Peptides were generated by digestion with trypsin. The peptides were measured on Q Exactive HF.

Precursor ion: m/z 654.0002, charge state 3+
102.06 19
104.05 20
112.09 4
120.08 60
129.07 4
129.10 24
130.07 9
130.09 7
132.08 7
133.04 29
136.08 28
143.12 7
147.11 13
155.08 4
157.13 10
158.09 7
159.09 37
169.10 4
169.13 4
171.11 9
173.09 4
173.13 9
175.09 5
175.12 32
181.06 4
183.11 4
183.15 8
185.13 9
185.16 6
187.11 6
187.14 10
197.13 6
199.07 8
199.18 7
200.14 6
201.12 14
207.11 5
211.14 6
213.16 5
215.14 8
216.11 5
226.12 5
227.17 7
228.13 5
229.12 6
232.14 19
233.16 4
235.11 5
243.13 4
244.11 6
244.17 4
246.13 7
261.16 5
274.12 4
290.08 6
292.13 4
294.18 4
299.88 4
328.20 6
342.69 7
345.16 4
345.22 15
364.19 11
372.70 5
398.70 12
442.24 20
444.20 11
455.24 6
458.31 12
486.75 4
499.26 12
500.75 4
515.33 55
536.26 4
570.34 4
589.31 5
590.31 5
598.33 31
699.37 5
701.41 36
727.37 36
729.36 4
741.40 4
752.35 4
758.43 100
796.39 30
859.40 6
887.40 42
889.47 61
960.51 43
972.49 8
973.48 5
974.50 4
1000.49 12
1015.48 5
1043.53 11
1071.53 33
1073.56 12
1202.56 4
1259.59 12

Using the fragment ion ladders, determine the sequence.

Precursor: m/z 654.0002; charge: 3+; neutral mass: 1958.979 Da.

y series, read from the C-terminus, beginning at water plus a proton (19.018):
y1 175.12: +156.10 = R
y2 232.14: +57.02 = G
y3 345.22: +113.08 = L/I
y4 458.31: +113.09 = L/I
y5 515.33: +57.02 = G
y6 701.41: +186.08 = W
y7 758.43: +57.02 = G
y8 889.47: +131.04 = M
y9 960.51: +71.04 = A
The whole peptide (MH+) lies 999.48 above the last y ion, matching residues left unassigned

Take a proton (1.007) as the start and read the b series from the N-terminus:
b 442.24: +441.23 = residues left unassigned
b 499.26: +57.02 = G
b 598.33: +99.07 = V
b 727.37: +129.04 = possibly E
b 887.40: +160.03 = C(+57.02)
b 1000.49: +113.09 = L/I
b 1071.53: +71.04 = A
b 1202.56: +131.03 = M
b 1259.59: +57.03 = G

Partial sequence: <gap 441.23>GV<gap 129.04>C(cam)LAMGWGLLGR. Leu and Ile weigh the same, so both are written L.

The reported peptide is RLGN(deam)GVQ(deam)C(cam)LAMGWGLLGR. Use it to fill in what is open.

- RLGN(deam): calculated 441.234, observed 441.23
- Q(deam): calculated 129.043, observed 129.04
The peptide's calculated mass is 1958.982 Da.

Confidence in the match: highly likely
Assignments: 104.05 = immonium M, 112.09 = immonium R-NH3, 133.04 = immonium C(cam), 143.12 = internal LG-CO, 157.13 = internal LA-CO, 158.09 = y1-NH3, 159.09 = immonium W, 171.11 = internal LG, 175.12 = y1, 185.13 = internal LA, 199.18 = internal LL-CO, 201.12 = internal VQ(deam)-CO, 216.11 = internal GW-CO, 227.17 = internal LL, 229.12 = internal VQ(deam), 232.14 = y2, 244.11 = internal GW, 246.13 = internal C(cam)L-CO, 274.12 = internal C(cam)L, 290.08 = internal Q(deam)C(cam), 328.20 = y3-NH3, 342.69 = y6-NH3^2, 345.16 = internal C(cam)LA, 345.22 = y3, 364.19 = b7^2, 442.24 = b4, 444.20 = b8^2, 458.31 = y4, 499.26 = b5, 500.75 = b9^2, 515.33 = y5, 570.34 = a6, 598.33 = b6, 699.37 = a7, 701.41 = y6, 727.37 = b7, 741.40 = y7-NH3, 758.43 = y7, 859.40 = a8, 887.40 = b8, 889.47 = y8, 960.51 = y9, 972.49 = a9, 1000.49 = b9, 1043.53 = a10, 1071.53 = b10, 1202.56 = b11, 1259.59 = b12